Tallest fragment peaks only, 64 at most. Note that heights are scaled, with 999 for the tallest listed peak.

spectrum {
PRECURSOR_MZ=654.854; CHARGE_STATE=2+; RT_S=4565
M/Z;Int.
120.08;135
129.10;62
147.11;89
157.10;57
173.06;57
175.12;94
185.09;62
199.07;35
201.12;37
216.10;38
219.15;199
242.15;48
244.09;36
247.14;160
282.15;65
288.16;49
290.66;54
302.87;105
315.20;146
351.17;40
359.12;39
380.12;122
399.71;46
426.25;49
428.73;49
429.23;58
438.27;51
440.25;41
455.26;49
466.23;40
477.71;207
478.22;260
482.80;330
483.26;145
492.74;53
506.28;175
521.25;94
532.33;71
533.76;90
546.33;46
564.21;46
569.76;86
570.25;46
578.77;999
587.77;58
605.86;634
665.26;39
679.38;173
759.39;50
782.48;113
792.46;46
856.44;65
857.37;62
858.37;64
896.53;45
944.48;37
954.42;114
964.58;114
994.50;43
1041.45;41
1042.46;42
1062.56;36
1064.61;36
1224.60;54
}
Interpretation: FVLS(ph)PIKEPAK
ID confidence: 99%
Molecular formula: C59H98N13O18P | Calculated monoisotopic mass: 1307.6890 Da | Backbone bonds with an ion: 4 of 10 | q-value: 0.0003 | Protein's organism: Homo sapiens
Interpreted peaks: 147.11 y1, 315.20 y3, 782.48 y7, 1062.56 y9, 247.14 b2, 994.50 b8, 129.10 y1-H2O, 201.12 y2-NH3, 426.25 y8-H3PO4^2, 964.58 y9-H3PO4, 482.80 y9-H3PO4^2, 532.33 y10-H3PO4^2, 896.53 b8-H3PO4, 1064.61 b10-H3PO4, 219.15 a2, 605.86 precursor-H3PO4^2, 120.08 Imm-F

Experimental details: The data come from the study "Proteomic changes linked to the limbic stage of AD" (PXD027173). The material is from Homo sapiens. Postmortem brain regions affected in the limbic stage of Alzheimer's disease (Braak III-IV) were compared with control brains by global proteomics, acetylation stoichiometry and phosphoproteomics. The regions are total hippocampus, CA1, entorhinal cortex and perirhinal cortex. Only 7 runs are deposited here, all from Alzheimer's disease tissue, mostly phosphoproteome runs. Recorded for this sample: material: brain tissue, entorhinal cortex; clinical group: Alzheimer's disease (Braak stage III-IV); extract: Fe(III)-IMAC phosphopeptide enrichment. Proteolysis: trypsin. Fragmentation was carried out by HCD, with Q Exactive HF as the instrument.